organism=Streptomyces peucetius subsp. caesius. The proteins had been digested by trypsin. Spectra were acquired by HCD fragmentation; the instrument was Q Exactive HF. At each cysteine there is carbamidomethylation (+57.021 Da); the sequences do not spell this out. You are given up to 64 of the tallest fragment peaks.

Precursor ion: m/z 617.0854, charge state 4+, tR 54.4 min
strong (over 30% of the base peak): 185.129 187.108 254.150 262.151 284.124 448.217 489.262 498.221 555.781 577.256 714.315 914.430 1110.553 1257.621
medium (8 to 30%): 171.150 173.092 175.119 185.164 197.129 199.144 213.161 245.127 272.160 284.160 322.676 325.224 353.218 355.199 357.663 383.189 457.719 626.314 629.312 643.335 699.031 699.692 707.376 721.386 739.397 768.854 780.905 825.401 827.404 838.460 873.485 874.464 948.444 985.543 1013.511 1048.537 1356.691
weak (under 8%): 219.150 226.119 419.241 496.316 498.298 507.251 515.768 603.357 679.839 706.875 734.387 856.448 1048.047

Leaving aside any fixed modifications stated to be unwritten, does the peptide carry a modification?
Nope.

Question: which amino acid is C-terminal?
Arginine [R].

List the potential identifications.
LASVPADVDKIVFPVSIHEGESR
ID confidence: 0.99

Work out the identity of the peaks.
y_1 = 175.119 | b_2 = 185.129 | int IV-CO = 185.164 | int SV = 187.108 | int VP = 197.129 | int IV = 213.161 | y_2-NH3 = 245.127 | b_3-H2O = 254.150 | y_2 = 262.151 | b_3 = 272.160 | int PAD = 284.124 | int SVP = 284.160 | b_4-H2O = 353.218 | int ASVP = 355.199 | y_6²⁺ = 357.663 | int VPAD = 383.189 | y_4 = 448.217 | y_8²⁺ = 457.719 | int PADVD = 498.221 | y_9²⁺ = 507.251 | y_10²⁺ = 555.781 | y_5 = 577.256 | int PADVDK = 626.314 | y_11²⁺ = 629.312 | y_19³⁺ = 699.031 | y_6 = 714.315 | y_7 = 827.404 | y_8 = 914.430 | y_9 = 1013.511 | y_19²⁺ = 1048.047 | y_10 = 1110.553 | y_11 = 1257.621 | y_12 = 1356.691

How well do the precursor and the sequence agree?
Calculated m/z 617.0813 implies an error of +6.6 ppm.